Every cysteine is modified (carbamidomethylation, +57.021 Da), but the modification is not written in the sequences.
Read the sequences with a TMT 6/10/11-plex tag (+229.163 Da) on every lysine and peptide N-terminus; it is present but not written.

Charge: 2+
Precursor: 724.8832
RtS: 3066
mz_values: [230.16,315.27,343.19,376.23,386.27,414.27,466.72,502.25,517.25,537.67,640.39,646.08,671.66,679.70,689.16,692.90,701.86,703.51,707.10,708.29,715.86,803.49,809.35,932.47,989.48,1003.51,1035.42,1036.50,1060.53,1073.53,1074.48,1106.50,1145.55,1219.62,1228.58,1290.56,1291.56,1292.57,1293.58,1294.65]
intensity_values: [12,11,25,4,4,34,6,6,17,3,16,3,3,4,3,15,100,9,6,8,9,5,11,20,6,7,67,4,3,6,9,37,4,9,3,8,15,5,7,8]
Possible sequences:
#1 LAPEYEAAAT[Formyl]R [0.85]
Chemical formula: C61[13C]4H102N15[15N]O21; Precursor error: +0.6 ppm; Backbone bonds with an ion: 8 of 10; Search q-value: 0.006; Precursor neutral mass: 1447.752 Da; Residues whose order the peaks leave open: P3-E4, T10-R11
What each peak is:
a1 315.27
b1 343.19
a2 386.27
b2 414.27
y5 517.25
b4 640.39
prec-H2O++ 715.86
b5 803.49
y7 809.35
b6 932.47
b7 1003.51
y9 1035.42
y9 isotope 1036.50
b8 1074.48
y10 1106.50
b9 1145.55

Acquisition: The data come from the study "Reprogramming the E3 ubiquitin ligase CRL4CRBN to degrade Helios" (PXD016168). This sample is of Homo sapiens origin. Sample details: run type: fraction series; strain: Jurkat; material: cells; health: T-cell acute lymphoblastic leukemia cell line; time: 4 hours; tmt channels: vehicle (DMSO) x3, ALV1 1 µM, ALV2 1 µM; fraction: 5. The digestion used trypsin. Setup: Orbitrap Fusion Lumos, CID. Fragments were measured at unit resolution, so match them within 0.5 m/z.